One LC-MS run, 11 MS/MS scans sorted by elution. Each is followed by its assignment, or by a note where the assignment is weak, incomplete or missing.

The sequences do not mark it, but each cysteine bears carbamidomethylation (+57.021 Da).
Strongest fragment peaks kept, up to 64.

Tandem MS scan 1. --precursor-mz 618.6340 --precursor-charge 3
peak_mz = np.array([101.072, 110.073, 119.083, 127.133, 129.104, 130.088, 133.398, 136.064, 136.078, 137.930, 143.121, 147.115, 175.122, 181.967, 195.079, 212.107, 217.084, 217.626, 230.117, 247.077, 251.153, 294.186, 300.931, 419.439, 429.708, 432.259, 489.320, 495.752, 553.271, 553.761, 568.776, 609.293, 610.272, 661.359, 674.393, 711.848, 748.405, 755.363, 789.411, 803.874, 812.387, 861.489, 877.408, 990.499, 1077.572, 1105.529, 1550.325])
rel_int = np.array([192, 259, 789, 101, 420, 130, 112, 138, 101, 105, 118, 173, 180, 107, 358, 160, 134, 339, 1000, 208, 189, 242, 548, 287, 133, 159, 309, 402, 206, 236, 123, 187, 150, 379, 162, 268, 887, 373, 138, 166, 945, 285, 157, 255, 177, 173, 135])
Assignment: TQNSTDESEISGDSVRK picked at isotope +1
Certainty: 0.99
Runners-up: nothing close
Calculated monoisotopic mass: 1851.8446 Da
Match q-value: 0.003
Order not shown by the fragments: T1-Q2, T5-E7, S8-E9, S11-D13, S14-R16
Peak identities: 147.115 y1 +K, 489.320 y4 +SVR, 748.405 y7 +SGD, 861.489 y8 +I, 1077.572 y10 +SE, 711.848 y13 2+ +TDE, 755.363 y14 2+ +S, 812.387 y15 2+ +N, 230.117 b2 +TQ, 129.104 y1-H2O, 130.088 y1-NH3, 803.874 y15-NH3 2+, 212.107 b2-H2O, 217.084 int TD, 101.072 immonium Q

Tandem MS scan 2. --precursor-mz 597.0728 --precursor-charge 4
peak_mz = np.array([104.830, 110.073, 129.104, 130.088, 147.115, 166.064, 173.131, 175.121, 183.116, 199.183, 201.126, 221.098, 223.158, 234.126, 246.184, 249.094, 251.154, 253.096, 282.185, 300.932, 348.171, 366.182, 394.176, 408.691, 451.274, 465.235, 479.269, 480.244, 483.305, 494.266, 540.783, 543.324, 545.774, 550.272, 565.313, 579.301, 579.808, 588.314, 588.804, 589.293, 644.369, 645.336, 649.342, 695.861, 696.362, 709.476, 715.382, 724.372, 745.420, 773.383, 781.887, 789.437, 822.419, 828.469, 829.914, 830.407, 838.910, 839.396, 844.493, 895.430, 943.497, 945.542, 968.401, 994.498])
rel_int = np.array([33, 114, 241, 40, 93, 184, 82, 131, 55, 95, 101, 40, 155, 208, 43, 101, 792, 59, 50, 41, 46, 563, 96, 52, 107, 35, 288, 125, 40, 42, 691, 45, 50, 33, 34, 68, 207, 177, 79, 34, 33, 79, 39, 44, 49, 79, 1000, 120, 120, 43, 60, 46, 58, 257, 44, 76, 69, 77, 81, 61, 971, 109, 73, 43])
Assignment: KPTVGLLNN(+0.98)GTEENKGNDVTKR
Certainty: 0.90
Runners-up: nothing close
Calculated monoisotopic mass: 2384.2296 Da
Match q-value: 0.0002
Order not shown by the fragments: K1-P2, T3-G5, E12-K15, G16-K21
Peak identities: 175.121 y1 +R, 789.437 y7, 645.336 y11 2+, 695.861 y12 2+ +T, 724.372 y13 2+ +G, 781.887 y14 2+ +N(+0.98), 838.910 y15 2+ +N, 540.783 y20 4+, 483.305 b5, 709.476 b7 +LL, 715.382 y6-NH3, 696.362 y12 2+ 13C

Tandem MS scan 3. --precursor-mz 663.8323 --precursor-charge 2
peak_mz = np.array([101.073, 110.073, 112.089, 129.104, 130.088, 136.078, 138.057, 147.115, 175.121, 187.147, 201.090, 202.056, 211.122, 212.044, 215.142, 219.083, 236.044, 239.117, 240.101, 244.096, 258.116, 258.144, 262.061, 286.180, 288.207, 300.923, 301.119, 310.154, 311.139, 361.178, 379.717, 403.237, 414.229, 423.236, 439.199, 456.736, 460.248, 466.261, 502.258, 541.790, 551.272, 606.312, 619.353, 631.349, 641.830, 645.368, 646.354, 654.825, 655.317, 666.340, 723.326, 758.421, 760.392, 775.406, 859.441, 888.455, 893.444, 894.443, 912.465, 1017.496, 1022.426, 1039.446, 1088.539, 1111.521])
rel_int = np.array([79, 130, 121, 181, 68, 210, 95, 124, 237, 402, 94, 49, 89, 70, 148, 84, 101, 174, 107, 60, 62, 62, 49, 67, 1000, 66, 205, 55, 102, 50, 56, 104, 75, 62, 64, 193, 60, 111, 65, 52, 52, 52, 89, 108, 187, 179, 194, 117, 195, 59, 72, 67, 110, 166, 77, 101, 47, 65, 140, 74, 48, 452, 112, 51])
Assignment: unknown

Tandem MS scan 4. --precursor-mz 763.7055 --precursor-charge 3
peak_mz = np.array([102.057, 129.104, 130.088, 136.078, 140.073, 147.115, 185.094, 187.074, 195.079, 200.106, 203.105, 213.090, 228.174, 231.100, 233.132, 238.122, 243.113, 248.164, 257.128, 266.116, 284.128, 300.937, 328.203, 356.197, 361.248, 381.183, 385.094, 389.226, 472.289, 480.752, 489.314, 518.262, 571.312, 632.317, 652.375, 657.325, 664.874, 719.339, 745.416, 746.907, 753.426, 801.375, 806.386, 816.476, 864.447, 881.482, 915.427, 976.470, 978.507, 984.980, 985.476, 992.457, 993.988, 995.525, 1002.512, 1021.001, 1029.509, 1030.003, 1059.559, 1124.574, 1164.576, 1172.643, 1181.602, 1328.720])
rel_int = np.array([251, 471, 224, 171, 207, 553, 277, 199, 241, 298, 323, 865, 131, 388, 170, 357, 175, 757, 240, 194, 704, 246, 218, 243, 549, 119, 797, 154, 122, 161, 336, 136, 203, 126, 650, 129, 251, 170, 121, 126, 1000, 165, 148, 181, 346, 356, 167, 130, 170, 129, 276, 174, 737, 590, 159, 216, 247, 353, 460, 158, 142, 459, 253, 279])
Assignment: ETAPYKENSSGENQTYQLTK picked at isotope +1
Certainty: 0.99
Runners-up: nothing close
Calculated monoisotopic mass: 2287.0604 Da
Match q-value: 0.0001
Order not shown by the fragments: E1-T2, P4-S10
Peak identities: 147.115 y1 +K, 248.164 y2 +T, 361.248 y3 +L, 489.314 y4 +Q, 652.375 y5 +Y, 753.426 y6 +T, 881.482 y7 +Q, 995.525 y8 +N, 1124.574 y9 +E, 1181.602 y10 +G, 993.988 y17 2+, 1029.509 y18 2+ +A, 231.100 b2 +ET, 129.104 y1-H2O, 130.088 y1-NH3, 472.289 y4-NH3, 864.447 y7-NH3, 978.507 y8-NH3, 1164.576 y10-NH3, 984.980 y17-H2O 2+, 985.476 y17-NH3 2+, 1021.001 y18-NH3 2+, 213.090 b2-H2O, 284.128 b3-H2O, 381.183 b4-H2O, 915.427 b8-H2O, 102.057 a1, 203.105 a2, 187.074 int GE, 243.113 int NQ, 389.226 int PYK, 632.317 int PYKEN, 136.078 immonium Y, 1030.003 y18 2+ 13C

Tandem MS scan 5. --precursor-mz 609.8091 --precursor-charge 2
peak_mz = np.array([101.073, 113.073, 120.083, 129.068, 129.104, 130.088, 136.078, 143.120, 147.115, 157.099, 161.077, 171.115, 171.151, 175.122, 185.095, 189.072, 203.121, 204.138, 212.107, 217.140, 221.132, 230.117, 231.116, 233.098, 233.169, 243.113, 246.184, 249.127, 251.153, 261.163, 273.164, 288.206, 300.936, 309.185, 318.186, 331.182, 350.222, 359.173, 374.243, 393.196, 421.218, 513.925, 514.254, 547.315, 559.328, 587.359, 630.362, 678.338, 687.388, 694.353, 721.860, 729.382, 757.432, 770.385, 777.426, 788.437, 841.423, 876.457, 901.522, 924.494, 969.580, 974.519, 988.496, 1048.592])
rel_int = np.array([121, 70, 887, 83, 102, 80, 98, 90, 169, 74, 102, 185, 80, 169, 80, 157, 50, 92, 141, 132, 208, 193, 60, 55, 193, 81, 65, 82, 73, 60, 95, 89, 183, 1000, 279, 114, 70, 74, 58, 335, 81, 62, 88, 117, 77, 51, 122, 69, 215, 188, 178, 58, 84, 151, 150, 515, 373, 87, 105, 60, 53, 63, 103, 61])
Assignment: GATFFM(+15.99)SDVVK picked at isotope +1
Certainty: 0.99
Runners-up: nothing close
Calculated monoisotopic mass: 1216.5798 Da
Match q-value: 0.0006
Order not shown by the fragments: G1-A2, S7-V9
Peak identities: 147.115 y1 +K, 246.184 y2 +V, 547.315 y5 +SDV, 694.353 y6 +M(+15.99), 841.423 y7 +F, 421.218 y7 2+, 988.496 y8 +F, 129.068 b2 +GA, 230.117 b3 +T, 129.104 y1-H2O, 130.088 y1-NH3, 777.426 y7-CH4SO, 924.494 y8-CH4SO, 212.107 b3-H2O, 359.173 b4-H2O, 101.073 a2, 120.083 immonium F

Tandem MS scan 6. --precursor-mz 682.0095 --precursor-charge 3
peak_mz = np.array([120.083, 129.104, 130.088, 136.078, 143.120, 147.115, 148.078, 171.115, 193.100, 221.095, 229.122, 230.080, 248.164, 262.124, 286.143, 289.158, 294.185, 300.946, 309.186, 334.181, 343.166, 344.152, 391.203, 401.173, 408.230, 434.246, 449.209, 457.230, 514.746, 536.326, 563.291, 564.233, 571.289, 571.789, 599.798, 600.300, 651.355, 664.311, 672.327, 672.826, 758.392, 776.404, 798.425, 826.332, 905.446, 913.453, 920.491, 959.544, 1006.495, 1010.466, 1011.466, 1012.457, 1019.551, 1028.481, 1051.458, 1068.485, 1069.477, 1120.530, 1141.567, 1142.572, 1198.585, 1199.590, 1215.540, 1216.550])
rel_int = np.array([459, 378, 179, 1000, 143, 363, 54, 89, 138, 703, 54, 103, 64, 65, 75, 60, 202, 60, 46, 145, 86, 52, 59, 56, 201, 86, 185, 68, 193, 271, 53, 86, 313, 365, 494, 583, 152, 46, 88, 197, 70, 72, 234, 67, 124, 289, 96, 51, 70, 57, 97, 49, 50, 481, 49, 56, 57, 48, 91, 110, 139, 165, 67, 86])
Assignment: EGKYAVGAFNTNN(+0.98)LEWTK picked at isotope +1
Certainty: 0.35
Runners-up: EGKYAVGAFNTN(+0.98)NLEWTK picked at isotope +1 0.35
Peak identities (first sequence): 147.115 y1 +K, 248.164 y2 +T, 434.246 y3 +W, 563.291 y4 +E, 905.446 y7 +NN(+0.98)L, 1006.495 y8 +T, 1120.530 y9 +N, 776.404 b8, 129.104 y1-H2O, 130.088 y1-NH3, 758.392 b8-H2O, 334.181 int YAV, 343.166 int NN(+0.98)L, 391.203 int YAVG, 120.083 immonium F, 136.078 immonium Y

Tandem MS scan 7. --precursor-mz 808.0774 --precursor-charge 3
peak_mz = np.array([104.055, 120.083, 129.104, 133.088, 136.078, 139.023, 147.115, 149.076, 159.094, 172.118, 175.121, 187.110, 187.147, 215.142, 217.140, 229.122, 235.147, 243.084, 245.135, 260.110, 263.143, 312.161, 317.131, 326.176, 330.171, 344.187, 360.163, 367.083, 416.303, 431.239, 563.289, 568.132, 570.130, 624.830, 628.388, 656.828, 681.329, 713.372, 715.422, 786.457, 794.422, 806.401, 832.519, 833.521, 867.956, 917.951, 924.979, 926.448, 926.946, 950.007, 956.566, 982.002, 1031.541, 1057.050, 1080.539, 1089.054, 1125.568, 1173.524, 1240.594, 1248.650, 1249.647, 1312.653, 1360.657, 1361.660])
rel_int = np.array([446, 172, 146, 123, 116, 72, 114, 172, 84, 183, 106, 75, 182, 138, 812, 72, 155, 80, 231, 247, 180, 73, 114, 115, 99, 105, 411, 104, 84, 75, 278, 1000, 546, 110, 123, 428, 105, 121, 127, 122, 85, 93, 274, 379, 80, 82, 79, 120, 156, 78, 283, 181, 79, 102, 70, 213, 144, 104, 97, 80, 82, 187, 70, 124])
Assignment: MIDVNNFENM(+15.99)QIGLASPDKIR picked at isotope +1
Certainty: 0.99
Runners-up: nothing close
Calculated monoisotopic mass: 2420.1828 Da
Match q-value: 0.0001
Order not shown by the fragments: M1-I2, E8-I12, G13-L14, P17-D18, K19-I20
Peak identities: 175.121 y1 +R, 416.303 y3 +KI, 628.388 y5 +PD, 715.422 y6 +S, 786.457 y7 +A, 956.566 y9 +GL, 794.422 y14 2+, 867.956 y15 2+ +F, 924.979 y16 2+ +N, 982.002 y17 2+ +N, 1031.541 y18 2+ +V, 1089.054 y19 2+ +D, 245.135 b2 +MI, 360.163 b3 +D, 950.007 y17-CH4SO 2+, 1057.050 y19-CH4SO 2+, 1080.539 y19-NH3 2+, 217.140 a2, 104.055 immonium M, 120.083 immonium F

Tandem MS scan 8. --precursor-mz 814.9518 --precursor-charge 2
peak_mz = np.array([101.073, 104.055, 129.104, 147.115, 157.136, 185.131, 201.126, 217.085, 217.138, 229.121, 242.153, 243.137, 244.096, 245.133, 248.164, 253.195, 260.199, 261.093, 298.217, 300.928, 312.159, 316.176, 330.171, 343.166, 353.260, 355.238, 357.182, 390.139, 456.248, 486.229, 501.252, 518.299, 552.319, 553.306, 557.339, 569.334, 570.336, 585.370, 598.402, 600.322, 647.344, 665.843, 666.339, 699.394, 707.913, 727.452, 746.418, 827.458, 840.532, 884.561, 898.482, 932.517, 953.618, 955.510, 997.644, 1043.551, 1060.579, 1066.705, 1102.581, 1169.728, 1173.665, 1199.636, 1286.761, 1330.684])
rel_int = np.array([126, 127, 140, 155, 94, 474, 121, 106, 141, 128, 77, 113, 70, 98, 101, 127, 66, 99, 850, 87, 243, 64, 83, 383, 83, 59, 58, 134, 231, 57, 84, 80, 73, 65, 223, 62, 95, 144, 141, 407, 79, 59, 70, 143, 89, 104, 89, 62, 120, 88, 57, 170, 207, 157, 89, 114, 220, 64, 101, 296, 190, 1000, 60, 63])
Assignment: LALMPFGAQVVYRY picked at isotope +1
Certainty: 0.99
Runners-up: nothing close
Calculated monoisotopic mass: 1626.8592 Da
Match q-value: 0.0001
Order not shown by the fragments: L1-A2, Y12-Y14
Peak identities: 501.252 y3 +YRY, 600.322 y4 +V, 699.394 y5 +V, 827.458 y6 +Q, 898.482 y7 +A, 955.510 y8 +G, 1102.581 y9 +F, 1199.636 y10 +P, 1330.684 y11 +M, 665.843 y11 2+, 185.131 b2 +LA, 298.217 b3 +L, 157.136 a2, 316.176 int ALM, 101.073 immonium Q, 104.055 immonium M, 666.339 y11 2+ 13C

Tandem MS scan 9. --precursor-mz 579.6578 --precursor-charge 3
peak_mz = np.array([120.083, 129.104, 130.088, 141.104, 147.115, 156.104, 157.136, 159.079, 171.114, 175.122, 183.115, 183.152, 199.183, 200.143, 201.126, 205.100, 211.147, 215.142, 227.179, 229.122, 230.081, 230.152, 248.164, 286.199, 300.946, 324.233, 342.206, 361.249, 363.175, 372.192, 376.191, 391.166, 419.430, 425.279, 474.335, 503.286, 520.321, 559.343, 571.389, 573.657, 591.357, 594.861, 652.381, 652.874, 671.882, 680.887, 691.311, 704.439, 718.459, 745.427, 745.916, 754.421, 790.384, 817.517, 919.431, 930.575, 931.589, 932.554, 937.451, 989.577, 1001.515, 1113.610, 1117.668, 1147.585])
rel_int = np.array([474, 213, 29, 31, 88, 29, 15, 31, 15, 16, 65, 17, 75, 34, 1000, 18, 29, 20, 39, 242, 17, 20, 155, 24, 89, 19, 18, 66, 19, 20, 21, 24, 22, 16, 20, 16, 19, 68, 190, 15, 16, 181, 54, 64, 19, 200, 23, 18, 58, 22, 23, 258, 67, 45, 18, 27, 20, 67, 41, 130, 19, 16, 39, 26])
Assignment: DLFGN(+0.98)AKGDVFPLLTK picked at isotope +1
Certainty: 0.90
Runners-up: nothing close
Calculated monoisotopic mass: 1734.9192 Da
Order not shown by the fragments: D1-L2
Peak identities: 147.115 y1 +K, 248.164 y2 +T, 361.249 y3 +L, 474.335 y4 +L, 571.389 y5 +P, 286.199 y5 2+, 718.459 y6 +F, 932.554 y8 +DV, 989.577 y9 +G, 1117.668 y10 +K, 559.343 y10 2+, 594.861 y11 2+ +A, 652.381 y12 2+ +N(+0.98), 680.887 y13 2+ +G, 754.421 y14 2+ +F, 503.286 y14 3+, 229.122 b2 +DL, 376.191 b3 +F, 919.431 b9, 129.104 y1-H2O, 130.088 y1-NH3, 230.152 y2-H2O, 671.882 y13-H2O 2+, 201.126 a2, 183.152 int PL-CO, 199.183 int LL-CO, 200.143 int AK, 205.100 int FG, 211.147 int PL, 215.142 int LT, 227.179 int LL, 324.233 int PLL, 372.192 int GN(+0.98)AK, 391.166 int FGN(+0.98)A, 425.279 int PLLT, 120.083 immonium F

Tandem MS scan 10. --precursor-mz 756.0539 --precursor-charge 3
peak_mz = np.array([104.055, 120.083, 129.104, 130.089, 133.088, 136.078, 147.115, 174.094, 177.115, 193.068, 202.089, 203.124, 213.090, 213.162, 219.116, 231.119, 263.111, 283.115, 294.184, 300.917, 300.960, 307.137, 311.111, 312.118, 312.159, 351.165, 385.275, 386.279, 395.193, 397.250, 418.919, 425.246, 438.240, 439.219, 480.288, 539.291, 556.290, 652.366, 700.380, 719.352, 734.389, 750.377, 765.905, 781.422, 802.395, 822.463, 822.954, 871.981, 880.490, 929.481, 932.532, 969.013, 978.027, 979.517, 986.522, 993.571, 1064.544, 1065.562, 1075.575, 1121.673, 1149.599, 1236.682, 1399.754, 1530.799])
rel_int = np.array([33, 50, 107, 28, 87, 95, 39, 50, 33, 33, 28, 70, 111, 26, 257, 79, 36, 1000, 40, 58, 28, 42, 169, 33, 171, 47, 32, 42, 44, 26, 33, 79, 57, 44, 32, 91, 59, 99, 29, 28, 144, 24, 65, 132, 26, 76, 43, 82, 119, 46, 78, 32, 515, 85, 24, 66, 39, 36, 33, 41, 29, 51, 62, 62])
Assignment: M(+15.99)YPDVLMYDKLVELTGSFK picked at isotope +1
Certainty: 0.99
Runners-up: nothing close
Calculated monoisotopic mass: 2264.1109 Da
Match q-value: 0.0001
Order not shown by the fragments: M1-Y2, G16-S17
Peak identities: 147.115 y1 +K, 294.184 y2 +F, 438.240 y4 +GS, 539.291 y5 +T, 652.366 y6 +L, 781.422 y7 +E, 880.490 y8 +V, 993.571 y9 +L, 1121.673 y10 +K, 1236.682 y11 +D, 1399.754 y12 +Y, 700.380 y12 2+, 1530.799 y13 +M, 765.905 y13 2+, 822.463 y14 2+ +L, 871.981 y15 2+ +V, 929.481 y16 2+ +D, 978.027 y17 2+ +P, 311.111 b2 +M(+15.99)Y, 129.104 y1-H2O, 130.089 y1-NH3, 969.013 y17-H2O 2+, 283.115 a2, 734.389 precursor-CH4SO 3+, 213.090 int PD, 213.162 int VL, 312.159 int PDV, 425.246 int PDVL, 719.352 int PDVLMY, 104.055 immonium M, 120.083 immonium F, 136.078 immonium Y

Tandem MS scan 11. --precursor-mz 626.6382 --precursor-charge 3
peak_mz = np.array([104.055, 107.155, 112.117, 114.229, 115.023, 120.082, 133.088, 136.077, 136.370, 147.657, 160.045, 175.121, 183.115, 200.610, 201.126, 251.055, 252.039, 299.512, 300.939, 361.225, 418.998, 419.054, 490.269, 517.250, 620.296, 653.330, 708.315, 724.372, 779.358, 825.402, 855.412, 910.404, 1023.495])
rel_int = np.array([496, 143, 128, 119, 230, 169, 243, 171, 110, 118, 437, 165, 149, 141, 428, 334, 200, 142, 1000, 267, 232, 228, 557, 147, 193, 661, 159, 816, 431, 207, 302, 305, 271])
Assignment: EVVNEIAMLMAYEVSR and an aluminium ion in place of three protons (+23.958 Da), position not fixed by the fragments
Certainty: 0.90
Runners-up: nothing close
Peak identities: 175.121 y1 +R, 361.225 y3 +VS, 490.269 y4 +E, 653.330 y5 +Y, 724.372 y6 +A, 855.412 y7 +M, 708.315 b6, 779.358 b7 +A, 910.404 b8 +M, 1023.495 b9 +L, 104.055 immonium M, 136.077 immonium Y

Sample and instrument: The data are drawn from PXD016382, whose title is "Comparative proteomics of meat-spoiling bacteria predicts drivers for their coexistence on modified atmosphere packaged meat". Recorded for this sample: material: bacterial cells; medium: meat simulation medium; time: exponential growth phase. Protease for the digest: trypsin. Which instrument and fragmentation? Q Exactive HF-X and HCD.